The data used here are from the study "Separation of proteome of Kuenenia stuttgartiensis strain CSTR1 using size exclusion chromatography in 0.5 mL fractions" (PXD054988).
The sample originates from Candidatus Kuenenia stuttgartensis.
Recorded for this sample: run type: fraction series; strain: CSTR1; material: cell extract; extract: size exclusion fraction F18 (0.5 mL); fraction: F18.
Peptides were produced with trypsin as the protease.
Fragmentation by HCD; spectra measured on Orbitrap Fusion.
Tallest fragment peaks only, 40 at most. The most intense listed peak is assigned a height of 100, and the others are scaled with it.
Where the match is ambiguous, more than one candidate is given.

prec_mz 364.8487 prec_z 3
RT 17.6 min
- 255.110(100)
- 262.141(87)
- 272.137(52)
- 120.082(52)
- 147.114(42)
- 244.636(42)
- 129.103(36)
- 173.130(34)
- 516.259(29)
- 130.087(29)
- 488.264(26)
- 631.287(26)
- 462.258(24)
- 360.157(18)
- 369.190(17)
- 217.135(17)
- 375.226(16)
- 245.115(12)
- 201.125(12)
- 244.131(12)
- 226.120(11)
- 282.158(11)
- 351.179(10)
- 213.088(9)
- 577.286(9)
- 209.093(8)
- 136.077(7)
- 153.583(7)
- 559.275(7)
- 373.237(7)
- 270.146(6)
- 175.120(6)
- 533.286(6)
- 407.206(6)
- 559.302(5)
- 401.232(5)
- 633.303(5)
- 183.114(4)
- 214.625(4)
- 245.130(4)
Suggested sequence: DRPFDSIDK (prob. 0.99)
Modified residues: none; Calculated monoisotopic mass: 1091.5247 Da; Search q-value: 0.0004
Fragment ions:
| m/z | ion |
|---|---|
| 147.114 | y1 |
| 262.141 | y2 |
| 375.226 | y3 |
| 462.258 | y4 |
| 577.286 | y5 |
| 272.137 | b2 |
| 369.190 | b3 |
| 516.259 | b4 |
| 631.287 | b5 |
| 129.103 | y1-H2O |
| 130.087 | y1-NH3 |
| 244.131 | y2-H2O |
| 245.115 | y2-NH3 |
| 559.275 | y5-H2O |
| 255.110 | b2-NH3 |
| 351.179 | b3-H2O |
| 488.264 | a4 |
| 173.130 | int. SI-CO |
| 183.114 | int. SI-H2O |
| 201.125 | int. SI |
| 217.135 | int. PF-CO |
| 245.130 | int. PF |
| 360.157 | int. PFD |
| 401.232 | int. RPF |
| 120.082 | F immonium |